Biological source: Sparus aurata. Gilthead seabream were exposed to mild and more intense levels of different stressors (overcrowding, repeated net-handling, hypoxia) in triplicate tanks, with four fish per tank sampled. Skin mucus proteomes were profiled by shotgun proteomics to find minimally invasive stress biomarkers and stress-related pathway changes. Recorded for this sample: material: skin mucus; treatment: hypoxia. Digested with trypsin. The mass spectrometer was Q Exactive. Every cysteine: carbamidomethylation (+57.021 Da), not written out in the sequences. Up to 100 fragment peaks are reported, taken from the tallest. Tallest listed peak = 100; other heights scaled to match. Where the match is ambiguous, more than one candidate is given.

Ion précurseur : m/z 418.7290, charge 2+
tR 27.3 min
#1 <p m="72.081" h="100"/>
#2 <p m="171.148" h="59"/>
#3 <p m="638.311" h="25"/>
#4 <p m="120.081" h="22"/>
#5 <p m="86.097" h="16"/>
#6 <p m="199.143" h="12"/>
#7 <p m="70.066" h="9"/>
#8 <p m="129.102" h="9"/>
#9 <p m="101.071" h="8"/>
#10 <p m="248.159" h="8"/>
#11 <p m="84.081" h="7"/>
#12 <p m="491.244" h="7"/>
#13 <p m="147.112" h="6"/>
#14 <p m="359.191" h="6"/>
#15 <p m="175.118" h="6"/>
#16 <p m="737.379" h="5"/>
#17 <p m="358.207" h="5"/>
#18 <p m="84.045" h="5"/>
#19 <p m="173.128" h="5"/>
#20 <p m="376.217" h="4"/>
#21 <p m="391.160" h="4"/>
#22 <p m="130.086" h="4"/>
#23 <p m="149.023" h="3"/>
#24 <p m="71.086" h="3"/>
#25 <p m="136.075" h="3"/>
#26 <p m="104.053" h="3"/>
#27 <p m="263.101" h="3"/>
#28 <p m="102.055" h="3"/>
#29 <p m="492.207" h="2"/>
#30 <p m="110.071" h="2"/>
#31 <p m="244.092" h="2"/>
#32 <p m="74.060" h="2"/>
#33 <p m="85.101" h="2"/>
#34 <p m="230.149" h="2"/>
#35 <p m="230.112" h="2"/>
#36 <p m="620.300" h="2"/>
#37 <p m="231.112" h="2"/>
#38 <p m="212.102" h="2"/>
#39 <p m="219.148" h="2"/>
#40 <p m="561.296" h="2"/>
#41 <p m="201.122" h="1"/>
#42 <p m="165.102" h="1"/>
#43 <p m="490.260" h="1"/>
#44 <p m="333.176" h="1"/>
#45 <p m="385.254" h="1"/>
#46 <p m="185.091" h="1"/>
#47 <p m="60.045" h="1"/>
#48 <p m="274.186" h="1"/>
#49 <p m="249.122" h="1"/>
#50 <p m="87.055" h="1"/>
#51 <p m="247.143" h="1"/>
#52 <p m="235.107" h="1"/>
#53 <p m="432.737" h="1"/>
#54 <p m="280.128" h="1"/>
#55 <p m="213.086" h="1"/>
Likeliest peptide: VVFDQTK (very high)
Modifications: none | Calculated mass: 835.4440 Da | Mass error: -0.6 ppm | Intensity explained: 81% | Bond coverage: 6 of 6 | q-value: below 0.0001 | Protein match: Triosephosphate isomerase (TPI1, A0A671Y7U2) | Species: Sparus aurata | Neutral mass: 835.443 Da
Peak labels:
  72.081 imm V
  74.060 imm T
  84.045 imm Q-NH3
  84.081 imm K-NH3
  101.071 imm Q
  120.081 imm F
  129.102 y1-H2O
  130.086 y1-NH3
  147.112 y1
  171.148 a2
  199.143 b2
  212.102 internal QT-H2O
  219.148 internal VF-CO
  230.112 internal QT
  230.149 y2-H2O
  235.107 internal FD-CO
  244.092 internal DQ
  247.143 internal VF
  248.159 y2
  263.101 internal FD
  358.207 y3-H2O
  359.191 y3-NH3
  376.217 y3
  391.160 internal FDQ
  491.244 y4
  492.207 internal FDQT
  620.300 y5-H2O
  638.311 y5
  737.379 y6